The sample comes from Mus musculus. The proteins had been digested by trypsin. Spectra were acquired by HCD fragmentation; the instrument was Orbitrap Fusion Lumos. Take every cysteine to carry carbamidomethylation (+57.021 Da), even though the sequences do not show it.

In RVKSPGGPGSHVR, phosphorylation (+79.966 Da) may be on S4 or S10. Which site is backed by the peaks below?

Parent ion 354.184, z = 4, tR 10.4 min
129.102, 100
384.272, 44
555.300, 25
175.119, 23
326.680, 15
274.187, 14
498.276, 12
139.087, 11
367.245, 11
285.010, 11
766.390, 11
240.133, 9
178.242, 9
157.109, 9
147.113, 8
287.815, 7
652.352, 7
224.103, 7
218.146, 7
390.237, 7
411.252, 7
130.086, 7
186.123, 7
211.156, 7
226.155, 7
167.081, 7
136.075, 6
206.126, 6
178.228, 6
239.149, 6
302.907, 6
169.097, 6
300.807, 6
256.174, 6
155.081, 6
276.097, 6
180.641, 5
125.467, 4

What is seen for y6^2 at 326.680, y4 at 498.276 and y5 at 555.300 fits S4 and does not fit S10. S4 bears the modification, and the peptide is RVKS(ph)PGGPGSHVR.

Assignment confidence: near certain
Labelled peaks:
- 155.081: PG internal
- 157.109: y1-H2O
- 175.119: y1
- 206.126: y3^2
- 239.149: b2-NH3
- 256.174: b2
- 274.187: y2
- 326.680: y6^2
- 367.245: b3-NH3
- 384.272: b3
- 411.252: y3
- 498.276: y4
- 555.300: y5
- 652.352: y6
- 766.390: y8